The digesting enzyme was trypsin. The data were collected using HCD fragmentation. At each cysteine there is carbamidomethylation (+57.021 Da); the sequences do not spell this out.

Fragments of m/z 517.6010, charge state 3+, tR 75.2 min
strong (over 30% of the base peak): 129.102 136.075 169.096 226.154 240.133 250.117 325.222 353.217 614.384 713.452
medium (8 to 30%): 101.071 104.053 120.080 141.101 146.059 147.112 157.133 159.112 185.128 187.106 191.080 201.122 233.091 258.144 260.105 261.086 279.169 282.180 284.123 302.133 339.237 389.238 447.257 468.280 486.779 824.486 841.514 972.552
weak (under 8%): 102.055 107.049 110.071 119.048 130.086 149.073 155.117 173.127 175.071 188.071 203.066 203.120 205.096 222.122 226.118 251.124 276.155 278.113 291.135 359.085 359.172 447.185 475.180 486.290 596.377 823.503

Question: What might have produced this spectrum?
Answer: NYDSVMQVPKIEK
Certainty: 0.99

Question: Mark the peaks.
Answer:
101.071: immonium Q
102.055: immonium E
104.053: immonium M
129.102: y1-H2O
130.086: y1-NH3
136.075: immonium Y
147.112: y1
250.117: a2
258.144: y2-H2O
260.105: b2-H2O
261.086: b2-NH3
276.155: y2
278.113: b2
284.123: int. DSV-H2O
302.133: int. DSV
325.222: int. VPK
339.237: int. PKI
359.172: int. VMQ
389.238: y3
468.280: int. PKIE
486.779: y8++
596.377: y5-H2O
614.384: y5
713.452: y6
823.503: y7-H2O
824.486: y7-NH3
841.514: y7
972.552: y8

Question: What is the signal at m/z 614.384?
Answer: The identity of the m/z 614.384 peak is y5: the last 5 residues (PKIEK), charge 1+.

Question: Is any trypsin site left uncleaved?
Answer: The missed-cleavage count is 1, with no cut after K10.

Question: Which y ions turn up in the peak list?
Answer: y1, y2, y3, y5, y6, y7 and y8.